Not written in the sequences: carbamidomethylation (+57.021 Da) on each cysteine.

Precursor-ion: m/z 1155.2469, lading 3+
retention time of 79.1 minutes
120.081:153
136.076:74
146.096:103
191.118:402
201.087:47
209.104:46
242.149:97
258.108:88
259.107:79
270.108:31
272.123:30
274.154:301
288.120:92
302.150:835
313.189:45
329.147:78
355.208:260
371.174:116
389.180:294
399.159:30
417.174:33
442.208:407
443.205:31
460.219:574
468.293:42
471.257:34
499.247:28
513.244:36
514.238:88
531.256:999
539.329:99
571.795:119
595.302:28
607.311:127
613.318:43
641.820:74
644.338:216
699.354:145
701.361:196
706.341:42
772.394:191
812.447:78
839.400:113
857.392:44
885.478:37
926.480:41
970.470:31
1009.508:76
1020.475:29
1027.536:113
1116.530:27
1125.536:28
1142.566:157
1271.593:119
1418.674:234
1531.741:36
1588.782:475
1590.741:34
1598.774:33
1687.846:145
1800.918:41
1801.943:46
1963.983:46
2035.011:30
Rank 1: (+26.02)-FQSAAIGALQEASEAYLVGLFEDTNLCAIHAK
Match probability: 90%
Modifications: an acetaldehyde adduct on the N-terminus | Backbone bonds with an ion: 25 of 31 | Source protein: Histone H3.3 (H3-3A, P84243) | Protein positions: 85-116 | Measured neutral mass: 3462.719 Da | Order not fixed by the main ion series: F1-Q2, Q10-E11, A12-E14, H30-K32
Fragment ions: 531.256 b5 | 302.150 b2 | 460.219 b4 | 1588.782 y14 | 442.208 b4-H2O | 274.154 a2 | 389.180 b3 | 355.208 y3 | 1418.674 y12 | 644.338 b6 | 701.361 b7 | 772.394 b8 | 1142.566 b11 | 120.081 imm(F) | 1687.846 y15 | 699.354 y6 | 571.795 y10++ | 1271.593 y11 | 371.174 b3-H2O | 1027.536 y9 | 146.096 a1 | 539.329 y5 | 242.149 int(LQ) | 288.120 int(EAS) | 258.108 int(QE) | 514.238 b5-NH3 | 812.447 y7 | 329.147 int(QEA) | 1009.508 y9-H2O | 136.076 imm(Y) | 201.087 int(EA) | 1963.983 y17 | 209.104 int(HA) | 313.189 int(ALQ) | 468.293 y4 | 926.480 y8 | 1800.918 y16 | 885.478 b9 | 513.244 b5-H2O | 1531.741 y13 | 270.108 int(EAS-H2O) | 2035.011 y18 | 1125.536 b11-NH3

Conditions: Organism of origin: Homo sapiens. Conditions of this sample: run type: fraction series; material: kidney cortex biopsy, pooled; fraction: gel slice 22. Protease for the digest: trypsin. Instrument of acquisition: Q Exactive HF.